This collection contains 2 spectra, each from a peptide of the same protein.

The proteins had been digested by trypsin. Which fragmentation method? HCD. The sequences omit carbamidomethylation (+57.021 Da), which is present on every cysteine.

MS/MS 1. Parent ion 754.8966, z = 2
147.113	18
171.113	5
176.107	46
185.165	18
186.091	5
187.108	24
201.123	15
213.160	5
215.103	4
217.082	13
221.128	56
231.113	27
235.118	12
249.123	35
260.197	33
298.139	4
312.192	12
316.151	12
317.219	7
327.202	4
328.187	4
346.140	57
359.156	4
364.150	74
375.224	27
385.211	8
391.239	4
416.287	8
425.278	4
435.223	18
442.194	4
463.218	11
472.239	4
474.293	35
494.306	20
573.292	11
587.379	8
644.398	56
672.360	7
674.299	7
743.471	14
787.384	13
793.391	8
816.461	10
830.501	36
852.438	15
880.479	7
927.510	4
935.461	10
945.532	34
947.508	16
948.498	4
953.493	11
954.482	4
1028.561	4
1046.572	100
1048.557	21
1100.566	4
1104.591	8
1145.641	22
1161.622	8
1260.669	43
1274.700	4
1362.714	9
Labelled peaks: y1 147.113; internal-GI 171.113; internal-SV 187.108; internal-VT 201.123; internal-DV 215.103; internal-TD 217.082; a2 221.128; b2-H2O 231.113; b2 249.123; y2 260.197; internal-TDV-H2O 298.139; internal-TDV 316.151; internal-IVD 328.187; b3-H2O 346.140; internal-DSVG 359.156; b3 364.150; y3 375.224; internal-GIVD 385.211; a4 435.223; b4 463.218; y4 474.293; y5 587.379; y6 644.398; y13-H2O++ 672.360; y7 743.471; y8 830.501; y9-H2O 927.510; y9 945.532; y10-H2O 1028.561; y10 1046.572; y11 1145.641; y12 1260.669
First choice: FTDVTDSVGIVDLK (secure, 99%)
Further peaks fit a co-eluting peptide: LVANEHVDGILFTGSYEVGLK [z=3] - b2 213.160; y3 317.219; y4 416.287; b9 935.461; y9 953.493; y10 1100.566; b11 1161.622

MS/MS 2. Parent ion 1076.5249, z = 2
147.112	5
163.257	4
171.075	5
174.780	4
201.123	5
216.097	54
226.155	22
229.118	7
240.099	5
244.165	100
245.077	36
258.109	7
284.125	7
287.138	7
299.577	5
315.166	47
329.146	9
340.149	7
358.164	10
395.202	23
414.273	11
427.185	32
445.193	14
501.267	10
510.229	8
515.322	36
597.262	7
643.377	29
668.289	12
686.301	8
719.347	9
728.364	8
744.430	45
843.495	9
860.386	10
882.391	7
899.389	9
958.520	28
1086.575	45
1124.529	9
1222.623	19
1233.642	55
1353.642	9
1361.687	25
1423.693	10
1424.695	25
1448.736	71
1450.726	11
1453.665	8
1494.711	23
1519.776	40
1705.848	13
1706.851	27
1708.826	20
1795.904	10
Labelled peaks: y1 147.112; internal-LS 201.123; internal-SQ 216.097; y2-H2O 226.155; internal-DL 229.118; y2 244.165; b2 245.077; internal-ASQ 287.138; b3-H2O 340.149; b3 358.164; y4 414.273; b4-H2O 427.185; b4 445.193; y5 515.322; y7 643.377; b7-H2O 686.301; y8 744.430; y9 843.495; y10 958.520; y11 1086.575; y12 1233.642; y13 1361.687; y14 1448.736; y15 1519.776
First choice: EDLSSTASQFQDVTGATGIPK (secure, 99%)

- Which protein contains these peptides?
  Rhs family protein (rhs, Q6MQX4, Bdellovibrio bacteriovorus).

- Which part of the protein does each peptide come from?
  EDLSSTASQFQDVTGATGIPK (33-53), FTDVTDSVGIVDLK (90-103).

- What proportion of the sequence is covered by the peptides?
  They account for 35 of the protein's 545 residues (6%).